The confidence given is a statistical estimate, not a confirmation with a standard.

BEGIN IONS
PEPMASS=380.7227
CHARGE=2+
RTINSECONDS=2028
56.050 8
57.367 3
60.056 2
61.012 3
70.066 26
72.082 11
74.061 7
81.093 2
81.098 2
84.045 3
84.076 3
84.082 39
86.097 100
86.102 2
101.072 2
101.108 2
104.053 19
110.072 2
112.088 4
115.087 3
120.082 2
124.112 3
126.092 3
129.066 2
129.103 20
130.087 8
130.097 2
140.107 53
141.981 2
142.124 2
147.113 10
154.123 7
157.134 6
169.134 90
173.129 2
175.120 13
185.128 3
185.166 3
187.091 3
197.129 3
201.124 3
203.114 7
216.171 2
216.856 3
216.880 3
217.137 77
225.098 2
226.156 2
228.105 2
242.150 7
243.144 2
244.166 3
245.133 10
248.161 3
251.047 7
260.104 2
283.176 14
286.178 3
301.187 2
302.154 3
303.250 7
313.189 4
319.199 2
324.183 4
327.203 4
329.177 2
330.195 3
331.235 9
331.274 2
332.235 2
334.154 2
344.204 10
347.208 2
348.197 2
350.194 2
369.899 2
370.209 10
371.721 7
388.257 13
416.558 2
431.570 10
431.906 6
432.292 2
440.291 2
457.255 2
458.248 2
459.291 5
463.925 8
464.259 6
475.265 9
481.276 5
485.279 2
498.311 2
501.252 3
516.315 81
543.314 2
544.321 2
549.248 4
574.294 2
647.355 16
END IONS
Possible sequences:
* LMGAGK[Propionyl]K | fairly confident
Mods: propionylation on K6
Molecular formula: C33H61N9O9S
Explained intensity: 50%
Cleavages seen: 6 of 6
Observed mass: 759.431 Da
Stretches of unproven order: none
Marked peaks:
m/z 147.113: y1
m/z 331.235: y2
m/z 388.257: y3
m/z 459.291: y4
m/z 516.315: y5
m/z 647.355: y6
m/z 324.183: y6^2
m/z 245.133: b2
m/z 302.154: b3
m/z 129.103: y1-H2O
m/z 130.087: y1-NH3
m/z 217.137: a2
m/z 371.721: precursor-H2O^2
m/z 101.072: int(GA-CO)
m/z 129.066: int(GA)
m/z 242.150: int(GK[Propionyl])
m/z 313.189: int(AGK[Propionyl])
m/z 370.209: int(GAGK[Propionyl])
m/z 84.082: imm K-NH3
m/z 86.097: imm L/I
m/z 101.108: imm K
m/z 104.053: imm M

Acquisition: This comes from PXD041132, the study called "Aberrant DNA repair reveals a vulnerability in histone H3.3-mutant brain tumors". Organism(s): Homo sapiens. The proteins were cleaved with trypsin. Instrument = Q Exactive HF; fragmentation = HCD.